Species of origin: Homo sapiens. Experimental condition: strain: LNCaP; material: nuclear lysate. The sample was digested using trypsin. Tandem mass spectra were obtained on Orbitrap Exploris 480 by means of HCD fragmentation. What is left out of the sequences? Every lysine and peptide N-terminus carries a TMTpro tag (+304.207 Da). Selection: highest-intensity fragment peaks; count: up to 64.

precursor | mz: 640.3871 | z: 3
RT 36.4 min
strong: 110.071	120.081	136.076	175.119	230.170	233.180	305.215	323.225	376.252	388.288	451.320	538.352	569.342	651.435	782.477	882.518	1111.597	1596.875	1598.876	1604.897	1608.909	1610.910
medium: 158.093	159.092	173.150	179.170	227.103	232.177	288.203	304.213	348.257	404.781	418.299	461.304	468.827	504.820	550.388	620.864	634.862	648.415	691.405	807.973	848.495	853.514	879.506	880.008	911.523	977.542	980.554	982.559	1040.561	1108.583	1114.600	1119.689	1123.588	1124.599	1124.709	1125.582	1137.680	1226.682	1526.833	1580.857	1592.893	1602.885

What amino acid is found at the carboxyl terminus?
Lysine (K)

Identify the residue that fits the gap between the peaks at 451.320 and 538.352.
That is a gap of 87.032, so it matches serine (S) (residue mass 87.032).

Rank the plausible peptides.
AKAEEMLSK [0.99]

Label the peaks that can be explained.
305.215 [cleaved tag]; 348.257 [a1]; 376.252 [b1]; 404.781 [b2²⁺]; 451.320 [y1]; 504.820 [b4²⁺]; 538.352 [y2]; 569.342 [b5²⁺]; 634.862 [b6²⁺]; 651.435 [y3]; 691.405 [b7²⁺]; 782.477 [y4]; 911.523 [y5]; 1040.561 [y6]; 1111.597 [y7]; 1137.680 [b5]

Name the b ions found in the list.
b1, b2, b4, b5, b6 and b7.

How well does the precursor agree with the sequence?
Calculation gives m/z 640.3866, hence an error of +0.8 ppm.

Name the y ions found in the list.
y1, y2, y3, y4, y5, y6 and y7.